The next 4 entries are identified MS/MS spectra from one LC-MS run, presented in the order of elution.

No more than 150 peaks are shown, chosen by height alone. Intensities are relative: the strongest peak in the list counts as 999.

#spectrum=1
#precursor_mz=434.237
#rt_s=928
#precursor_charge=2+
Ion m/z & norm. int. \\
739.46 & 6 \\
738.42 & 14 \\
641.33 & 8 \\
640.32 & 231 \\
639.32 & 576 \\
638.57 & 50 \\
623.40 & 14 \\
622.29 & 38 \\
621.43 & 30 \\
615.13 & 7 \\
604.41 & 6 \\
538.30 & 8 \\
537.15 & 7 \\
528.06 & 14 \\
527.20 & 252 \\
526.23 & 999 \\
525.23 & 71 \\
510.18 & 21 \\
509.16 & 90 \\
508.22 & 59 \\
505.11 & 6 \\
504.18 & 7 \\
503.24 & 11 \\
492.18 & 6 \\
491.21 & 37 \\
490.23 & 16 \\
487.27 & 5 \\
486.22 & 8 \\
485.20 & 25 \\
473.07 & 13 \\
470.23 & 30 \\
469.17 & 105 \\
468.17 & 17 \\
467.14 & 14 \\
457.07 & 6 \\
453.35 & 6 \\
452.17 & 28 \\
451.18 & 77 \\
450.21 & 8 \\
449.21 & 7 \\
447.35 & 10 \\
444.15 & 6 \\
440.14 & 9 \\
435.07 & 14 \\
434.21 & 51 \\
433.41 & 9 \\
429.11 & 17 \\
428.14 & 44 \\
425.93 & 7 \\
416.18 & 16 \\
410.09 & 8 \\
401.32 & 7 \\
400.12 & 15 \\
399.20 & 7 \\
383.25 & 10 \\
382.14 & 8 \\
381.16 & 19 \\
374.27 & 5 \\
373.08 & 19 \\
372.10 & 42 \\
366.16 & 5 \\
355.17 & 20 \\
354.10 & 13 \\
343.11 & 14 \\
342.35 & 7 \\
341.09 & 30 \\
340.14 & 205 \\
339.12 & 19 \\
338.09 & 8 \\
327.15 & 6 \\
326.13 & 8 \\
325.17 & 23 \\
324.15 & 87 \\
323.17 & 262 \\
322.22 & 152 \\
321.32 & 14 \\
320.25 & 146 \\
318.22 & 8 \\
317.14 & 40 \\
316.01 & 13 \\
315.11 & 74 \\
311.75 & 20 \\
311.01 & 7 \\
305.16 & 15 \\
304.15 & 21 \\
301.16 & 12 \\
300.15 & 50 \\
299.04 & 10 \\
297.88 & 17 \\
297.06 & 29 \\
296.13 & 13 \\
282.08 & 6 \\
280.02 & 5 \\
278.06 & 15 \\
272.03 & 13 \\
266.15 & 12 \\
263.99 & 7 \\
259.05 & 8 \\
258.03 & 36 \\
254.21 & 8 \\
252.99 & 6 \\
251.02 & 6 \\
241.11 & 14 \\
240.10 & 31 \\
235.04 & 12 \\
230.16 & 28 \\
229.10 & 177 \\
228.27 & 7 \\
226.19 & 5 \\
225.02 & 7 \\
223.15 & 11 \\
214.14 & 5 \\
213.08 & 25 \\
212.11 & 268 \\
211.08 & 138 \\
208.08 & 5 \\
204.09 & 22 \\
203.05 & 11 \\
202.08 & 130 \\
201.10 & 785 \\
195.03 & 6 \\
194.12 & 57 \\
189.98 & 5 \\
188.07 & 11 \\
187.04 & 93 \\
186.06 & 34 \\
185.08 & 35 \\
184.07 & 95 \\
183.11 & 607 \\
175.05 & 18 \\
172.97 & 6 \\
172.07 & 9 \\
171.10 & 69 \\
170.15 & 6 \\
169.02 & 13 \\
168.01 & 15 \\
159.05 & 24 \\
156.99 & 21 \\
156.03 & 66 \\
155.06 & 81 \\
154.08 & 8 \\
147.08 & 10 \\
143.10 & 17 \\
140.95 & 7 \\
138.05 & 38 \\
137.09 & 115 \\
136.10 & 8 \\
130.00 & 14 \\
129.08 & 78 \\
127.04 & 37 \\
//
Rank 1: EVLGEQGK(+8.01)
Conf.: very strong
Formula: C30[13C]6H62N8[15N]2O14
Calculated monoisotopic mass: 866.4589 Da
Bond coverage: 6 of 7
Taxon: Saccharomyces cerevisiae
Stretches of unproven order: E1-V2
Peak assignments:
- y1-18, 137.09
- y1, 155.06
- y2-18, 194.12
- a2, 201.10
- b2-18, 211.08
- y2, 212.11
- b2, 229.10
- y6^2, 320.25
- y3-18, 322.22
- y3-17, 323.17
- y3, 340.14
- y4-18, 451.18
- y4, 469.17
- y4+i, 470.23
- y5-18, 508.22
- y5-17, 509.16
- y5, 526.23
- y5+i, 527.20
- y6-17, 622.29
- y6-17+i, 623.40
- y6, 639.32
- y6+i, 640.32

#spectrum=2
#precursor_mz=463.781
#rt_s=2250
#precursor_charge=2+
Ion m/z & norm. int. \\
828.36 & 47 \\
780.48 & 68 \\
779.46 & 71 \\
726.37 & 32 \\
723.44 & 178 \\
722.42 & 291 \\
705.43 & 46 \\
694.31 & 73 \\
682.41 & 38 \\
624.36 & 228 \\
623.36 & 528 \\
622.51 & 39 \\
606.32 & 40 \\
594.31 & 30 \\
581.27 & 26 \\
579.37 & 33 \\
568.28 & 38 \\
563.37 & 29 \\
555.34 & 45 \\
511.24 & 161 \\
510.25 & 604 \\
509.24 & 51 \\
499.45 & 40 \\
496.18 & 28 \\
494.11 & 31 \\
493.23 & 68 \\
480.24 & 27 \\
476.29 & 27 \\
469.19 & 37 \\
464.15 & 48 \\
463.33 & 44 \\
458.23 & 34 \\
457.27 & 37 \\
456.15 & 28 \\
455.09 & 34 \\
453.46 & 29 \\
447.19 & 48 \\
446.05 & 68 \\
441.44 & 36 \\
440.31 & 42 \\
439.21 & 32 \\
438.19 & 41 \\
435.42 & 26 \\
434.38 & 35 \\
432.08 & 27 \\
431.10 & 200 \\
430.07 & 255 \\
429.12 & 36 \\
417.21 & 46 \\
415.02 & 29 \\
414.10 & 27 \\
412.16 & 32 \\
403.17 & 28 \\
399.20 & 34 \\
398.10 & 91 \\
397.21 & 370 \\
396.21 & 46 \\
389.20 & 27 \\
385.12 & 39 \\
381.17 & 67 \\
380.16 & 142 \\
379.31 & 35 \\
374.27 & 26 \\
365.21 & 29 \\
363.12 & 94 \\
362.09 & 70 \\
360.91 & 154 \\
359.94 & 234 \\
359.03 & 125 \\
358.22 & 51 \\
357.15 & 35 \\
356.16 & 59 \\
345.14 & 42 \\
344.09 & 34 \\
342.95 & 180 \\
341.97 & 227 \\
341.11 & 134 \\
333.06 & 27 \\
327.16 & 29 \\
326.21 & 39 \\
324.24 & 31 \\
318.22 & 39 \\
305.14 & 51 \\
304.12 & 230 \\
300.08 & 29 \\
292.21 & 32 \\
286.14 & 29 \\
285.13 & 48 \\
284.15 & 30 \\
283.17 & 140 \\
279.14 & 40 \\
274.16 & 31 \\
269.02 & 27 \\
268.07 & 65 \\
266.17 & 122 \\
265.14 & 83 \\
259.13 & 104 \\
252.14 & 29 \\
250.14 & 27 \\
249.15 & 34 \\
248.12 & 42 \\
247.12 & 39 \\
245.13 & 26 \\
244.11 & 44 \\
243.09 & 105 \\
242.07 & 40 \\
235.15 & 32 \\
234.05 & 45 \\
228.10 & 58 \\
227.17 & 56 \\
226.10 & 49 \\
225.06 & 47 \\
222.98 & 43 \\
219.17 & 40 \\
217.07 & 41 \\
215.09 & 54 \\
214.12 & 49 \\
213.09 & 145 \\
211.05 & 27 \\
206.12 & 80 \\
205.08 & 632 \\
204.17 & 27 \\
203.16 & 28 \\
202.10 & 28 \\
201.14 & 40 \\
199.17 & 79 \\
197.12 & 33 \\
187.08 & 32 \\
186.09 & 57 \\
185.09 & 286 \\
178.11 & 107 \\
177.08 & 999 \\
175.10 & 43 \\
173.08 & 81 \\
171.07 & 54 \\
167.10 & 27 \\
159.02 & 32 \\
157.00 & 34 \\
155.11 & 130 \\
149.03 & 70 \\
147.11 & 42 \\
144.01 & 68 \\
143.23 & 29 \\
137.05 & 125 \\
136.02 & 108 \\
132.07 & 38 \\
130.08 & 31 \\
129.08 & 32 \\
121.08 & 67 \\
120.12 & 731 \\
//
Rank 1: GFVIINQK(+8.01)
Conf.: very strong
Formula: C37[13C]6H71N9[15N]2O11
Calculated monoisotopic mass: 925.5477 Da
Bond coverage: 6 of 7
Taxon: Saccharomyces cerevisiae
Stretches of unproven order: G1-F2
Peak assignments:
- immonium F, 120.12
- y1-18, 137.05
- y1, 155.11
- a2, 177.08
- b2, 205.08
- y2-18, 265.14
- y2-17, 266.17
- y2, 283.17
- b3, 304.12
- y3-17, 380.16
- y3, 397.21
- y3+i, 398.10
- b4, 417.21
- y4, 510.25
- y4+i, 511.24
- y5, 623.36
- y5+i, 624.36
- y6, 722.42
- y6+i, 723.44

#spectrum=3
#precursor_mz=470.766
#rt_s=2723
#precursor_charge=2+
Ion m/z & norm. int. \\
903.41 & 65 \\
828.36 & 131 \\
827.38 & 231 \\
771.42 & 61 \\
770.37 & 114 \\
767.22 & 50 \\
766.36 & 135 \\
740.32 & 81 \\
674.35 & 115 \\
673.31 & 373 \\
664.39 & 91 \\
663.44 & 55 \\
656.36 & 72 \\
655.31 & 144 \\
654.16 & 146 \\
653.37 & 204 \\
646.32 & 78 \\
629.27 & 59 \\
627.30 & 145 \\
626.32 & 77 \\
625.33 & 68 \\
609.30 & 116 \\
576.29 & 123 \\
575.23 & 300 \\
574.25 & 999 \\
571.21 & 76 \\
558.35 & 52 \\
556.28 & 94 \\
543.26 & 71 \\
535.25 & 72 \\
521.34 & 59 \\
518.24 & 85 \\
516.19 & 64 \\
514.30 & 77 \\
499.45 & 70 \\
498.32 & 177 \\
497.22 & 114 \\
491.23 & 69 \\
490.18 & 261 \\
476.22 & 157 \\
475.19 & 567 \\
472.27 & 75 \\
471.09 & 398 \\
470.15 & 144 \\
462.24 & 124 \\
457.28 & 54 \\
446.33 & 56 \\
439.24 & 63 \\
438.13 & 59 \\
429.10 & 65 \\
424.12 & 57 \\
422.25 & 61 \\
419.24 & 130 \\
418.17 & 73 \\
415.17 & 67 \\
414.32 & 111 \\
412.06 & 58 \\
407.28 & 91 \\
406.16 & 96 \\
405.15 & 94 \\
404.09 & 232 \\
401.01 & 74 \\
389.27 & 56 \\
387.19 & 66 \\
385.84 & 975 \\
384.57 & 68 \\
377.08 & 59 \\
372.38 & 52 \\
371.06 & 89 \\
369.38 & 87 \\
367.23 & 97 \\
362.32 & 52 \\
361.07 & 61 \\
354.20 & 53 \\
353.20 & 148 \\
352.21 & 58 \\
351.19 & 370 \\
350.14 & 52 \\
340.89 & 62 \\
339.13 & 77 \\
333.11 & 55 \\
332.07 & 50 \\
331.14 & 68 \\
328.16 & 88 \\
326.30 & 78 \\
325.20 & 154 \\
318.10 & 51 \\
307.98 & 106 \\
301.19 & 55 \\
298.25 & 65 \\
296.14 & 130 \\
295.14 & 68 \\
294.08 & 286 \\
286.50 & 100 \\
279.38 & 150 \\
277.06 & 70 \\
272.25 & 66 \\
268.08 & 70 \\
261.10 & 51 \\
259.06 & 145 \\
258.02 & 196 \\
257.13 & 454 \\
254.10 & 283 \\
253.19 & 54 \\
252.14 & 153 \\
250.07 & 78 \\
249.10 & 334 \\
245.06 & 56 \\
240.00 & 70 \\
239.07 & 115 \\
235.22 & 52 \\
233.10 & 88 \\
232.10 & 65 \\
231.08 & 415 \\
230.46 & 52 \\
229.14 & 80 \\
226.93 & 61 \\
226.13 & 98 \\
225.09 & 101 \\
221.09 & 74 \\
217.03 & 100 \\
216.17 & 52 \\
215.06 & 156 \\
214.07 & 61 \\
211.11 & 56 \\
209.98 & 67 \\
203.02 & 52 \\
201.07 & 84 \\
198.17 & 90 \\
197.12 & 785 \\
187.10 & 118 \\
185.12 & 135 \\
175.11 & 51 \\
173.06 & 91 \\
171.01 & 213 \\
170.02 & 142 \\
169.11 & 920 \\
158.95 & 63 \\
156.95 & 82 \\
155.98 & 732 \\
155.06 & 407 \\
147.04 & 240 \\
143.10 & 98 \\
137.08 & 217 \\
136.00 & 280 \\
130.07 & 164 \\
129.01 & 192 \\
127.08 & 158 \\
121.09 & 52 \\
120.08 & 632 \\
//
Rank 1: IGPVVAFTH
Conf.: very strong
Formula: C45H69N11O11
Calculated monoisotopic mass: 939.5178 Da
Bond coverage: 8 of 8
Taxon: Saccharomyces cerevisiae
Stretches of unproven order: none
Peak assignments:
- immonium F, 120.08
- a2, 143.10
- y1, 155.98
- b2, 171.01
- y2-18, 239.07
- y2, 257.13
- b3, 268.08
- b4, 367.23
- y7^2, 385.84
- y3, 404.09
- y8^2, 414.32
- y4, 475.19
- y4+i, 476.22
- y5-18, 556.28
- y5, 574.25
- y5+i, 575.23
- y6, 673.31
- y6+i, 674.35
- y7, 770.37
- y7+i, 771.42
- y8, 827.38
- y8+i, 828.36

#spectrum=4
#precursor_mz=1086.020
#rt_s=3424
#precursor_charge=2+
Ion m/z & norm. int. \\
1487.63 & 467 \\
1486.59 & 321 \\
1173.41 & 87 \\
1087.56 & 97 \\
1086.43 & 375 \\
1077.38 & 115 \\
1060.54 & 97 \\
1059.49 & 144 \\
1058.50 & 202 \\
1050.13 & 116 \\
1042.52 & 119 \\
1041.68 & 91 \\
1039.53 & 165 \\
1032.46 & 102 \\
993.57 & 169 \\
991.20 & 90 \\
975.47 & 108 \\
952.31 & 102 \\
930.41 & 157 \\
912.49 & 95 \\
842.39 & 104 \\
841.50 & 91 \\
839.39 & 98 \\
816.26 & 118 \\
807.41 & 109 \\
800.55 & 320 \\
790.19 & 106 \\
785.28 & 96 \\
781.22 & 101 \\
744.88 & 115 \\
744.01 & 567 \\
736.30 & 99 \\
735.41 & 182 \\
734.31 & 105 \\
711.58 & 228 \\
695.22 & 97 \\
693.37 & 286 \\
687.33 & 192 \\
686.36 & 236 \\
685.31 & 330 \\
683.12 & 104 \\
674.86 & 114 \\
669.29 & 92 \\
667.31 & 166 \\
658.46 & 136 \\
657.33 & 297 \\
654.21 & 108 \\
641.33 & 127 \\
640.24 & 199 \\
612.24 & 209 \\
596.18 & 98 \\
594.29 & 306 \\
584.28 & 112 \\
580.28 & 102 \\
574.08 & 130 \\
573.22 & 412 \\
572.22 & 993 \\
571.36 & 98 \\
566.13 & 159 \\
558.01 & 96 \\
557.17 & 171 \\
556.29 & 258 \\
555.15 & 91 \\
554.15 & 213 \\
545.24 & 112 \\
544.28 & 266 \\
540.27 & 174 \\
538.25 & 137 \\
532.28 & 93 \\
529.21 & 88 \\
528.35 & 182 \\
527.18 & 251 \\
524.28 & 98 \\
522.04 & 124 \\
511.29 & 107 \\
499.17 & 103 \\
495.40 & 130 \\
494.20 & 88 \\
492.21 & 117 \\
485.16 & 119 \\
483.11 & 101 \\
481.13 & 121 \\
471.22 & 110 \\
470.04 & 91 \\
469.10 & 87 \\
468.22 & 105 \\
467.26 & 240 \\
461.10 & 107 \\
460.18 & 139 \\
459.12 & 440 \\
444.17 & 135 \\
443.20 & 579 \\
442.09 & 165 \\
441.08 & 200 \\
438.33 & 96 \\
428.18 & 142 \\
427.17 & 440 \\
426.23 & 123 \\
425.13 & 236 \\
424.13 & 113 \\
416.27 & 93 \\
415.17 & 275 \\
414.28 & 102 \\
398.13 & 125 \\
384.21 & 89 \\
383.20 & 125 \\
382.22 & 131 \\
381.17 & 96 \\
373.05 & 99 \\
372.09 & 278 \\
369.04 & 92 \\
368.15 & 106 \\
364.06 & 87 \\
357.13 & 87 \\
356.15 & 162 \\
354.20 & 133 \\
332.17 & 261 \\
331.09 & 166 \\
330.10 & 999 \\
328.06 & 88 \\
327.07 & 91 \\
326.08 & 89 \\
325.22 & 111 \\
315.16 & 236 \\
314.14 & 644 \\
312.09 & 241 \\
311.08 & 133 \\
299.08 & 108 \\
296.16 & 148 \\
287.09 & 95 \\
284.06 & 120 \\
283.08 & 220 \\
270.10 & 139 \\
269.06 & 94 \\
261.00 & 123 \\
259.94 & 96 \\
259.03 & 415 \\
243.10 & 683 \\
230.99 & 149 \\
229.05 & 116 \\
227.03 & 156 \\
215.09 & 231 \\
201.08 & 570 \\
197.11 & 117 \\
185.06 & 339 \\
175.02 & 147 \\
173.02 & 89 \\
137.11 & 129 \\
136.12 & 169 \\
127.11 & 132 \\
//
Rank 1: LEAEEIPSEDQNEFLLER(+10.01)
Conf.: very strong
Formula: C87[13C]6H145N19[15N]4O36
Calculated monoisotopic mass: 2170.0305 Da
Bond coverage: 10 of 17
Taxon: Saccharomyces cerevisiae
Stretches of unproven order: L1-E2, A3-E4, P7-D10, N12-E13, L16-E17
Peak assignments:
- y1, 185.06
- a2, 215.09
- b2, 243.10
- b3-18 or y2-18, 296.16
- y2 or b3, 314.14
- a4, 415.17
- b4-18, 425.13
- y3, 427.17
- y3+i, 428.18
- b4, 443.20
- b4+i, 444.17
- y4, 540.27
- b5-18, 554.15
- b5-18+i, 555.15
- b5, 572.22
- b5+i, 573.22
- a6, 657.33
- b6-18, 667.31
- b6, 685.31
- y5, 687.33
- y12^2, 744.01
- y13^2, 800.55
- y7-18, 912.49
- y7, 930.41
- y8, 1058.50
- y8+i, 1059.49
- y12, 1486.59

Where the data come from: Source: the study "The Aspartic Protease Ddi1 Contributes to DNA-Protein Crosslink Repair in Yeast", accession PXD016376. In terms of species, the sample is from Saccharomyces cerevisiae. Conditions of this sample: material: chromatin fraction. The proteins underwent trypsin digestion. Instrument: Orbitrap Fusion; fragmentation: HCD. Fragments were measured at unit resolution, so match them within 0.5 m/z.